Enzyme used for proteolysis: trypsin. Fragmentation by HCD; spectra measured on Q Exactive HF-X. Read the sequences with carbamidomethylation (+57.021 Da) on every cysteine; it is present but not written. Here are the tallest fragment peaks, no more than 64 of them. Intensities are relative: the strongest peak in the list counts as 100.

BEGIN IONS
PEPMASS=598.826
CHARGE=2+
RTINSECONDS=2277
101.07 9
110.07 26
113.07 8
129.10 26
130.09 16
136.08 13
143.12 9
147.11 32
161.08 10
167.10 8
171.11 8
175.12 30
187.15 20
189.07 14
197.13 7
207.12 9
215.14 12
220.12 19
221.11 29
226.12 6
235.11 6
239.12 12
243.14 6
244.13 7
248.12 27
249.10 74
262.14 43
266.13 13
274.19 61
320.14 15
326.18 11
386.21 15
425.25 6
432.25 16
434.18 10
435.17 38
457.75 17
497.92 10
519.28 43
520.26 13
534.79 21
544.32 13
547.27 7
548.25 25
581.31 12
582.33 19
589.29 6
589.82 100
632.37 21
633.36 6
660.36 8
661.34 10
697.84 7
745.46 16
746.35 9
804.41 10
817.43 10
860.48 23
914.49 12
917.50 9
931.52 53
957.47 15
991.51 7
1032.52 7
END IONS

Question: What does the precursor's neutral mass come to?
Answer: 1195.637 Da, which is the difference m/z − 1.00728 multiplied by 2.

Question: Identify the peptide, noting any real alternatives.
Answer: QHADLISGIDK, very high, 99%

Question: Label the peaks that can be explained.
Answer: 147.11 is y1; 262.14 is y2; 432.25 is y4; 519.28 is y5; 632.37 is y6; 745.46 is y7; 860.48 is y8; 931.52 is y9; 534.79 is y10²⁺; 266.13 is b2; 129.10 is y1-H2O; 130.09 is y1-NH3; 244.13 is y2-H2O; 914.49 is y9-NH3; 457.75 is y9-NH3²⁺; 248.12 is b2-H2O; 249.10 is b2-NH3; 320.14 is b3-NH3; 434.18 is b4-H2O; 435.17 is b4-NH3; 547.27 is b5-H2O; 548.25 is b5-NH3; 660.36 is b6-H2O; 661.34 is b6-NH3; 804.41 is b8-H2O; 917.50 is b9-H2O; 1032.52 is b10-H2O; 101.07 is a1; 589.82 is p-H2O²⁺; 143.12 is int. GI-CO; 171.11 is int. GI; 110.07 is imm H

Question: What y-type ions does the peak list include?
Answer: y1, y2, y4, y5, y6, y7, y8, y9 and y10.

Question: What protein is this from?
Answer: Nucleotide-binding protein MX635_04230 (MX635_04230, A0AAW8R9M8, Carnobacterium divergens), residues 95 to 105 (other genes whose proteins hold it: 1).